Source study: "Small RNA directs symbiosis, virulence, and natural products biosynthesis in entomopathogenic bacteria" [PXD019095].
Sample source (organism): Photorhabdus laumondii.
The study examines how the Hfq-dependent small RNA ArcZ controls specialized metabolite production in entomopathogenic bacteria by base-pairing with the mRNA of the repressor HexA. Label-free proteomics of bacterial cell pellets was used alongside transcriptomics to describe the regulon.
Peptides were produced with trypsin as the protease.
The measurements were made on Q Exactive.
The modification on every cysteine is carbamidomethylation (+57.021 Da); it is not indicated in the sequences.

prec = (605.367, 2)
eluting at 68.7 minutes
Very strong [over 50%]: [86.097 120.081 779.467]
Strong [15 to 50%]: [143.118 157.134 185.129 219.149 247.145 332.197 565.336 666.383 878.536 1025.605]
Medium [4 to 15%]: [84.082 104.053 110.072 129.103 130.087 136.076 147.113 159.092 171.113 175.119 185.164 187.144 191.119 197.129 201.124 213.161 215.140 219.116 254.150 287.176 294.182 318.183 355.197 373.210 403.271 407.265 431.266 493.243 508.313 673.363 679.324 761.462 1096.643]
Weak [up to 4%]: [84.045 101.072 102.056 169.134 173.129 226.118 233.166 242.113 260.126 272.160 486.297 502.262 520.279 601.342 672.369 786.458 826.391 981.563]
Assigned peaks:
147.113  y1
294.182  y2
407.265  y3
508.313  y4
565.336  y5
666.383  y6
779.467  y7
878.536  y8
1025.605  y9
1096.643  y10
185.129  b2
332.197  b3
431.266  b4
129.103  y1-H2O
130.087  y1-NH3
761.462  y7-H2O
157.134  a2
403.271  a4
185.164  internal VI-CO
187.144  internal IT-CO
191.119  internal AF-CO
197.129  internal IT-H2O
213.161  internal VI
215.140  internal IT
219.116  internal AF
219.149  internal FV-CO
242.113  internal TGT-H2O
247.145  internal FV
254.150  internal ITG-H2O
260.126  internal TGT
272.160  internal ITG
318.183  internal AFV
373.210  internal ITGT
84.082  imm(K-NH3)
86.097  imm(L/I)
120.081  imm(F)
Possible identities:
  LAFVITGTLFK | 0.99
PTMs: none; Molecular formula: C60H96N12O14; Bonds covered: 10 of 10; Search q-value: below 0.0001; Protein match: site-specific DNA-methyltransferase (adenine-specific) (GPY51_07700, A0A6L9JLX1); Order not fixed by the main ion series: none